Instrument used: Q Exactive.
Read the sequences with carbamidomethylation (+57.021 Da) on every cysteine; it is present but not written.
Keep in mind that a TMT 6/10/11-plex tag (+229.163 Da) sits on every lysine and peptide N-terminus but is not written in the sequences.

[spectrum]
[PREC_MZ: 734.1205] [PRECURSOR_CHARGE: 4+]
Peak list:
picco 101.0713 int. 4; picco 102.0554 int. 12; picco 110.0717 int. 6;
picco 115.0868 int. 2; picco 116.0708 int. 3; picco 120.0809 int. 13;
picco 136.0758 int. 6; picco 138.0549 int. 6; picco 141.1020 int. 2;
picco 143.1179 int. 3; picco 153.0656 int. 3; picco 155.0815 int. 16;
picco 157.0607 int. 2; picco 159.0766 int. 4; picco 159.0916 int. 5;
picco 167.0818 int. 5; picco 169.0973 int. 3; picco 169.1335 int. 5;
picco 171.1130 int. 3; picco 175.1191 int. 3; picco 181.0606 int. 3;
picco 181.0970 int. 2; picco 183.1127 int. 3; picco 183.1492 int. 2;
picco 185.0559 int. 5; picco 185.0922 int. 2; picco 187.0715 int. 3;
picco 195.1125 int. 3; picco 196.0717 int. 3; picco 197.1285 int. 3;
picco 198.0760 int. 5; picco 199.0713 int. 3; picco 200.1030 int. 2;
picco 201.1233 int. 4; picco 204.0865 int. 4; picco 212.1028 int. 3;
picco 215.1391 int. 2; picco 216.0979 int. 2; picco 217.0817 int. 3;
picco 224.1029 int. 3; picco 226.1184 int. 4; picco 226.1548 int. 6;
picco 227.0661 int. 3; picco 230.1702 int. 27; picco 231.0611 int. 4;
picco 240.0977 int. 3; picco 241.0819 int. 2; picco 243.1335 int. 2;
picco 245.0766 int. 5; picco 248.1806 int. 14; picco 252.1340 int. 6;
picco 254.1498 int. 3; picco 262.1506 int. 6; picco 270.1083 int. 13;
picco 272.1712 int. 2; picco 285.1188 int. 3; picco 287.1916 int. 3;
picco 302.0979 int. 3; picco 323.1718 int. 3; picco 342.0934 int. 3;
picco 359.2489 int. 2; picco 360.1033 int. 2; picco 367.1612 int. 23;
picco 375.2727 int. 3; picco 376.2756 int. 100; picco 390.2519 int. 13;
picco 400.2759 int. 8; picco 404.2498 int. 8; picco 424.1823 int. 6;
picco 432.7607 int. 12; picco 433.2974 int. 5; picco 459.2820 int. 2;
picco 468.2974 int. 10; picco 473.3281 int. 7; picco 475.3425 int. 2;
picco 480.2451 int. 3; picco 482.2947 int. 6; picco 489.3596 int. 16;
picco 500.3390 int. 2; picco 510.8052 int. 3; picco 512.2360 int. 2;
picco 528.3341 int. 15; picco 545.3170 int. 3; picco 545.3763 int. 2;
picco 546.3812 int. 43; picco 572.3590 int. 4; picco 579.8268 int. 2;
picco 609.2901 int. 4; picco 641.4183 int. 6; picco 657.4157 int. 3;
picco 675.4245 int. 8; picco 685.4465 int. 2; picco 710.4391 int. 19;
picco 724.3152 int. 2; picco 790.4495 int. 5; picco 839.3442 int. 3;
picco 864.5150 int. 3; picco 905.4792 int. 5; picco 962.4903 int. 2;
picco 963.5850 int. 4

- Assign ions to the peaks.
  y1 +K (376.2756), y2 +L (489.3596), y3 +G (546.3812), y4 +E (675.4245), y5 +D (790.4495), b1 +G (287.1916), b2 +I (400.2759), b3 +Q (528.3341), b4 +L (641.4183), b7 +S(+79.97)PG (962.4903), y1-NH3 (359.2489), y4-H2O (657.4157), b5-H3PO4 (710.4391), b7-H3PO4 (864.5150), b8-H3PO4 (963.5850), a3 (500.3390), internal-SAG (216.0979), internal-AGP (226.1184), internal-GPP (252.1340), internal-PGV (254.1498), internal-PGD (270.1083), internal-DEG (302.0979), internal-AGPP (323.1718), internal-EDD-H2O (342.0934), internal-EDD (360.1033), internal-PPGD (367.1612), internal-PPGDL (480.2451), internal-PGDLE (512.2360), internal-PPGDLE (609.2901), imm Q (101.0713), imm E (102.0554), whole tag (230.1702)

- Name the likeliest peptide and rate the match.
  GIQLS(+79.97)PGVGSSAGPPGDLEDDEGLK (prob. 99%)